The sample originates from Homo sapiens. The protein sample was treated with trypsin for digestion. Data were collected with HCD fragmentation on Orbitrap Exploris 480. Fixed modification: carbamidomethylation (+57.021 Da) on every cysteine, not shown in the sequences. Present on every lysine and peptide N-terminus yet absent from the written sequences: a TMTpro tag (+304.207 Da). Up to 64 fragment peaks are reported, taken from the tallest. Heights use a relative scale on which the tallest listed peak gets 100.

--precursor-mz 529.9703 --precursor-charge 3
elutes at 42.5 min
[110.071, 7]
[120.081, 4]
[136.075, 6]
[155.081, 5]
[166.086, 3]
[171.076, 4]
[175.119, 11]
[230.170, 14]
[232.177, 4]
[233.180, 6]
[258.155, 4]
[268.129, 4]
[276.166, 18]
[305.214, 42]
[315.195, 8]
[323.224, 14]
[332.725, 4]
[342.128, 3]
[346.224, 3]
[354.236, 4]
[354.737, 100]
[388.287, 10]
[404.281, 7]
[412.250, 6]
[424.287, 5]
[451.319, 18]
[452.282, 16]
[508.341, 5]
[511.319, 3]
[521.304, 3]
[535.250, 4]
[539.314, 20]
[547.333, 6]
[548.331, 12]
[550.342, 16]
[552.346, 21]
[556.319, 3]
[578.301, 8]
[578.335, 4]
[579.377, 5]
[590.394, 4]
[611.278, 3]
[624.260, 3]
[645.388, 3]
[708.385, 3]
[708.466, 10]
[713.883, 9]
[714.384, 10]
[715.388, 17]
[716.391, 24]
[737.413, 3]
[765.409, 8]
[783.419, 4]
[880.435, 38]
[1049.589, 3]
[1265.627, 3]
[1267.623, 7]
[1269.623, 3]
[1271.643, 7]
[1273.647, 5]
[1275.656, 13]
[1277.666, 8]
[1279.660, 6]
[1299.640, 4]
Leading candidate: FSPEN[Deamidated]TRK - very high
Molecular formula: C58[13C]14H116N14[15N]4O21; Theoretical neutral mass: 1586.8914 Da; Mass error: -1.4 ppm; Share of listed intensity explained: 45%; Bonds covered: 5 of 7
Marked peaks: 354.737 = y(3)++ | 305.214 = whole tag | 880.435 = b(5)+ | 539.314 = b(2)+ | 451.319 = y(1)+ | 452.282 = b(1)+ | 708.466 = y(3)+ | 765.409 = b(4)+ | 412.250 = y(4)++ | 424.287 = a(1)+ | 120.081 = imm F | 590.394 = y(2)-NH3+ | 511.319 = a(2)+ | 737.413 = a(4)+ | 521.304 = b(2)-H2O+ | 346.224 = y(3)-NH3++ | 1049.589 = y(6)+ | 342.128 = PEN[Deamidated] internal